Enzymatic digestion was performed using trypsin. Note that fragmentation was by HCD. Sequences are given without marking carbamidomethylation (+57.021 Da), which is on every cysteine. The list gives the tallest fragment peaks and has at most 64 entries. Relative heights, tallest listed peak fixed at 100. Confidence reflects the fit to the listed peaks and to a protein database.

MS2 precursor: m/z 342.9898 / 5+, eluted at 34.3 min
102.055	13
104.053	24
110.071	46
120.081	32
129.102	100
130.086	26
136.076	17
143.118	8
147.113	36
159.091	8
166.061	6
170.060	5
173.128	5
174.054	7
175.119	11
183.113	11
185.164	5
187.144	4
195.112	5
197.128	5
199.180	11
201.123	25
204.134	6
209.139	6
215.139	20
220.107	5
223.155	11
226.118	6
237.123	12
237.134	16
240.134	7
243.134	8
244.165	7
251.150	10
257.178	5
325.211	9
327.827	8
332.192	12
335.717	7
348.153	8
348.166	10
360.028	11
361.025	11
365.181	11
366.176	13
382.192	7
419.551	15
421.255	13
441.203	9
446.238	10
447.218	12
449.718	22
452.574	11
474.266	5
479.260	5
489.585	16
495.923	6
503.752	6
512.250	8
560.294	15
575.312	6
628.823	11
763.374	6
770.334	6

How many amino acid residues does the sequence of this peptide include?
Residue count: 15.

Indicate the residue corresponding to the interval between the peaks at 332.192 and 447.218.
For a gap of 115.026, the match is aspartate (D), with residue mass 115.027.

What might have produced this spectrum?
ILEVHIDKGMKDGQK
Chance of being right: 98%

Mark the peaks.
129.102 = y(1)-H2O+, 110.071 = Imm-H, 147.113 = y(1)+, 130.086 = y(1)-NH3+, 104.053 = Imm-M, 419.551 = y(11)+++, 560.294 = y(10)++, 102.055 = Imm-E, 366.176 = EVH internal, 332.192 = y(3)+, 447.218 = y(4)+, 452.574 = y(12)+++, 628.823 = y(11)++, 199.180 = a(2)+, 348.166 = EVH-H2O internal, 446.238 = y(8)++, 382.192 = y(7)++, 763.374 = y(7)+, 575.312 = y(5)+, 503.752 = y(9)++, 479.260 = LEVH internal